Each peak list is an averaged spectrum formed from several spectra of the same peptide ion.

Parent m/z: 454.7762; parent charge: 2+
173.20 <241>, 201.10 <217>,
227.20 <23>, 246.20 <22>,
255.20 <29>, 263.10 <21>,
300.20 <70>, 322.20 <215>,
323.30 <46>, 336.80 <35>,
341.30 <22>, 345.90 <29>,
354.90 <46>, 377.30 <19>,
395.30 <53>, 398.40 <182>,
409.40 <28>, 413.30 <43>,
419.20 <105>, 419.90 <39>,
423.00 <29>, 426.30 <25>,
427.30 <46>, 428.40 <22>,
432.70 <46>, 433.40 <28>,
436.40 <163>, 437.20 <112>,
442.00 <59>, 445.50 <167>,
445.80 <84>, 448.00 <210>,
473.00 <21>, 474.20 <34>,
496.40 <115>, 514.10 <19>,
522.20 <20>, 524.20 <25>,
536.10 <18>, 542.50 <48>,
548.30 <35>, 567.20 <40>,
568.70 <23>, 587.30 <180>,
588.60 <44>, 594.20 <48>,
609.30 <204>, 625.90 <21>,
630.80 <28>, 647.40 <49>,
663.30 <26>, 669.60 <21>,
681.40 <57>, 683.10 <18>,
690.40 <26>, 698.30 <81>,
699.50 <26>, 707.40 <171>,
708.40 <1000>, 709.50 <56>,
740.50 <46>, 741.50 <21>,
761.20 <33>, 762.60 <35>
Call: SIVLTFTK (prob. 0.98)
Source protein: Actin cytoskeleton-regulatory complex protein sla1 (sla1, O13736) | Organism: Schizosaccharomyces pombe | Stretches of unproven order: S1-I2, T5-K8
Peaks accounted for:
| m/z | ion |
|---|---|
| 173.20 | a2 |
| 201.10 | b2 |
| 300.20 | b3 |
| 377.30 | y3-H2O |
| 413.30 | b4 |
| 445.80 | parent-H2O++ |
| 496.40 | y4 or b5-H2O |
| 609.30 | y5 |
| 690.40 | y6-H2O |
| 708.40 | y6 |
| 709.50 | y6 13C |

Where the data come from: The sample analysed here came from Schizosaccharomyces pombe. Frag. method: CID. Fragment tolerance: 0.5 m/z.